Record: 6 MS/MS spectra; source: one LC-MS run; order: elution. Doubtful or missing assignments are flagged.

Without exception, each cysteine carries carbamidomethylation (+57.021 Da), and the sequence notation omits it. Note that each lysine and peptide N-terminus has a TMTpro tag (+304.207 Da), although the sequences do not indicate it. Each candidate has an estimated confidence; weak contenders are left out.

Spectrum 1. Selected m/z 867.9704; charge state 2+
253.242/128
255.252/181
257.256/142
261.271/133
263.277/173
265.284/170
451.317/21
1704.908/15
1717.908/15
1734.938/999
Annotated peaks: 451.317 y1; 1734.938 parent
Possible peptides:
* STSQSSESSVK (tentative)

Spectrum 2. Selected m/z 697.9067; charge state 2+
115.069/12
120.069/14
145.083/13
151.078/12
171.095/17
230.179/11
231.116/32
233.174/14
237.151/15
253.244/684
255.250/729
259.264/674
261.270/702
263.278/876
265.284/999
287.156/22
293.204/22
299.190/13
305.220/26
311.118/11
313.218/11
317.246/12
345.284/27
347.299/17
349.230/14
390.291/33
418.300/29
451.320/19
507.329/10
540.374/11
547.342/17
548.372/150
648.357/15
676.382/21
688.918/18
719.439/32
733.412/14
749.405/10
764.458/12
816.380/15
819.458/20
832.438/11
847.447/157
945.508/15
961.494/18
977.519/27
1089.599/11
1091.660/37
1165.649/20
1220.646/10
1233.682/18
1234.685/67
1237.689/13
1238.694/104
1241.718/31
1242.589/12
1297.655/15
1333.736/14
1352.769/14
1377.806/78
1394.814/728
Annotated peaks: 418.300 b1; 451.320 y1; 547.342 b2; 548.372 y2; 676.382 b3; 719.439 y4; 733.412 b4; 819.458 a5; 847.447 b5; 977.519 y6; 1394.814 parent
Possible peptides:
* LEEGNPK (fairly confident)
Bonds covered: 6 of 6; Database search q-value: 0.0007

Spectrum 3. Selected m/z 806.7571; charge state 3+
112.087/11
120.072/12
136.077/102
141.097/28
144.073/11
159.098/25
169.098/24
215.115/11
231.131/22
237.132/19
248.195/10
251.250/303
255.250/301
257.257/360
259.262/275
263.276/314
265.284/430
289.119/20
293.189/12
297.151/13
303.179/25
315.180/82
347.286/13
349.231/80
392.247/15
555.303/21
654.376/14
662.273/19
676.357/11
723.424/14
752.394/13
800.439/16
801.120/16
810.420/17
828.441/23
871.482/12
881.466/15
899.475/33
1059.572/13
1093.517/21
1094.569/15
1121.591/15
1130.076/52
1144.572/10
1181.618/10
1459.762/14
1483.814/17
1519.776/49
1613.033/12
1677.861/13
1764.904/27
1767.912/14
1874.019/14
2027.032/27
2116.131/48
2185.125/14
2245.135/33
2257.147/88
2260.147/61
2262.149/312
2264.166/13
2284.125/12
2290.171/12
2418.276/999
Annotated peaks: 112.087 imm R-NH3; 136.077 imm Y; 215.115 y2-NH3; 303.179 y3; 392.247 b1; 555.303 b2; 654.376 b3; 662.273 y6; 676.357 y10^2; 810.420 b5-H2O; 828.441 b5; 871.482 a6; 881.466 b6-H2O; 899.475 b6; 1094.569 y7; 1181.618 y8; 1519.776 y12; 1677.861 y14; 1764.904 y15; 2027.032 y17; 2116.131 b15; 2418.276 parent
Possible peptides:
* SYVSSAPAGLSKDEDAGR (fairly confident)
Bonds covered: 11 of 17; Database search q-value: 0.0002; Source protein: GRAM domain containing 4 (Gramd4, A0A8C2LCB4); Protein positions: 447-464

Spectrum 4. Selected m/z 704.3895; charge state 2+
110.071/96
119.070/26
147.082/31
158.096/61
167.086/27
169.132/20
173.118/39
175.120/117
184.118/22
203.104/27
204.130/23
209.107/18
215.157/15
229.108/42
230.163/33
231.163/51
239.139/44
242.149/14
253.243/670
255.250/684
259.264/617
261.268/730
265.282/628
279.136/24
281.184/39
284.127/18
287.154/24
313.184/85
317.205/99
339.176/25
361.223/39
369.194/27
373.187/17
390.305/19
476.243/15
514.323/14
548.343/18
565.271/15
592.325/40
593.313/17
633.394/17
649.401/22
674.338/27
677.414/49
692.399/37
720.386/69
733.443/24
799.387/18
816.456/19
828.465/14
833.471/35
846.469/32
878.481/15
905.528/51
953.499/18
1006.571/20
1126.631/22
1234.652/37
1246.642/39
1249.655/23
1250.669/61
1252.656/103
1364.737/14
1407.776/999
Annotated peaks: 175.120 y1; 361.223 y3; 476.243 y4; 592.325 b3; 720.386 b4; 816.456 y7; 833.471 b5; 1407.776 parent
Possible peptides:
* SAEQIVDSVR (fairly confident)
Bonds covered: 6 of 9; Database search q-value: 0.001

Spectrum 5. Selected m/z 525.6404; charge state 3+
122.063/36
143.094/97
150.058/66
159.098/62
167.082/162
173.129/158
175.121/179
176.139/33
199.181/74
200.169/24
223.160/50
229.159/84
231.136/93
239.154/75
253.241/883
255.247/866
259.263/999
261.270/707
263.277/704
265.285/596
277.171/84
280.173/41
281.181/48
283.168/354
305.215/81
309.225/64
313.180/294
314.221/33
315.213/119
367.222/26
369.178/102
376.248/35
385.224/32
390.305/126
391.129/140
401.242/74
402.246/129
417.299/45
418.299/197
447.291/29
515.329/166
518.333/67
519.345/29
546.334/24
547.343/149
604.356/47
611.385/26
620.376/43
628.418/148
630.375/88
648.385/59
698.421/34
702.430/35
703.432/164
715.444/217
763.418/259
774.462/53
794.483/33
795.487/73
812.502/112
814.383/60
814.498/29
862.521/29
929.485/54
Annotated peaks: 175.121 y1; 305.215 whole tag; 385.224 y3-NH3; 390.305 a1; 402.246 y3; 418.299 b1; 515.329 y4; 519.345 a2; 547.343 b2; 611.385 y5-NH3; 628.418 y5; 630.375 b3-H2O; 648.385 b3; 698.421 y6-NH3; 715.444 y6; 763.418 b4; 794.483 y7-H2O; 795.487 y7-NH3; 812.502 y7; 929.485 b6-H2O
Possible peptides:
* LETDPSIIINR (confident)
Bonds covered: 9 of 10; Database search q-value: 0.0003; Source protein: Phosphopantothenate--cysteine ligase (Ppcs, G3IEX5); Protein positions: 232-242

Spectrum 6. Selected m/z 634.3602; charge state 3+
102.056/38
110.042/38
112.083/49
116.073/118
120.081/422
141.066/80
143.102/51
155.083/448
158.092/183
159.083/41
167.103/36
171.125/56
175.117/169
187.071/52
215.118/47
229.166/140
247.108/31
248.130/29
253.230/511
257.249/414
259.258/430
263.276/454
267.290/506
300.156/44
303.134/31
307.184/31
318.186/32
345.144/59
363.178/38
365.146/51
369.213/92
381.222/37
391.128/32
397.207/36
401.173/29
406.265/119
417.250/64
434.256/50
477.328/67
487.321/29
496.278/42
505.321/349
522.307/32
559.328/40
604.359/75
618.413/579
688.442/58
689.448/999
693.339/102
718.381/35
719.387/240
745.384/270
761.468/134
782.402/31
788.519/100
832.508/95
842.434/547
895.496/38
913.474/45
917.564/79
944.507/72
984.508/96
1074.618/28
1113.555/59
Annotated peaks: 102.056 imm E; 158.092 y1-NH3; 175.117 y1; 300.156 int AVE; 397.207 int PGEL; 406.265 b1; 477.328 a2; 487.321 b2-H2O; 496.278 int PGELV; 505.321 b2; 559.328 y5; 618.413 b3; 689.448 b4; 745.384 y7; 788.519 b5; 842.434 y8; 913.474 y9; 917.564 b6; 984.508 y10; 1113.555 y11
Possible peptides:
* TVLAVEAAPGELVGDR (confident)
Bonds covered: 11 of 15; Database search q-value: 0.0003
Apparently also in the isolation window: EAVDPQQAAFVVIGR, charge 3, m/z 635.36; its peaks: 604.359 b3; 719.387 b4; 761.468 y7; 832.508 y8

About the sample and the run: The sample material stems from Cricetulus griseus. Experimental condition: run type: fraction series; strain: CHO-K1 GS; material: cells; extract: tryptic peptides, high pH reversed-phase fraction; fraction: fraction 2. Digestion of the proteins employed trypsin. Note that the instrument was timsTOF Pro.